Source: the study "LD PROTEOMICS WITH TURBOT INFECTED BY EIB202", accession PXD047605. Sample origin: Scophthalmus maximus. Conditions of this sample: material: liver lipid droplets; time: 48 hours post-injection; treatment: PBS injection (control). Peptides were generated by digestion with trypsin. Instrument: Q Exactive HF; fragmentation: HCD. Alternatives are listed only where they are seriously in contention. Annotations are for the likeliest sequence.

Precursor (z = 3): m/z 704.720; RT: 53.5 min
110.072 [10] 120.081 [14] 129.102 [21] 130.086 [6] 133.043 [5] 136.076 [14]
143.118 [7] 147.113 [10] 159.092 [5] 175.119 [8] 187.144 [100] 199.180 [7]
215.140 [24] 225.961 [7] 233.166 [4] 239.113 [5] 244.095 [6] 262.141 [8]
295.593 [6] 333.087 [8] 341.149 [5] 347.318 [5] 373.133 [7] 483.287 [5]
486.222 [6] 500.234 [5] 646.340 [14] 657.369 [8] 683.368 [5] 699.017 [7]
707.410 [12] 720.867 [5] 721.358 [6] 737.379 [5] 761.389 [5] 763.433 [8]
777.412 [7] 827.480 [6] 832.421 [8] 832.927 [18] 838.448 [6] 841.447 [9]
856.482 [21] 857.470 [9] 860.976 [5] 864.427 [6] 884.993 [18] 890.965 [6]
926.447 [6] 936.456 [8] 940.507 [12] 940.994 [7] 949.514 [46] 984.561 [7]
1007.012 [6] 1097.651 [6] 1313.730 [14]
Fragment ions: 147.113 is y1 +K, 262.141 is y2 +D, 646.340 is y6, 856.482 is y8 +PI, 984.561 is y9 +K, 1097.651 is y10 +I, 1313.730 is y12 +TD, 657.369 is y12^2, 763.433 is y14^2 +LV, 827.480 is y15^2 +Q, 884.993 is y16^2 +D, 949.514 is y17^2 +E, 215.140 is b2 +TI, 129.102 is y1-H2O, 130.086 is y1-NH3, 940.507 is y17-H2O^2, 940.994 is y17-NH3^2, 187.144 is a2, 244.095 is int. DQ, 486.222 is int. IEDQ, 500.234 is int. PSSID
Proposed peptides:
1. TIEDQLVTDIKPIPSSIDK (prob. 0.99)
Share of listed intensity explained: 57%
Bonds covered: 11 of 18
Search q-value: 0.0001
Precursor neutral mass: 2111.138 Da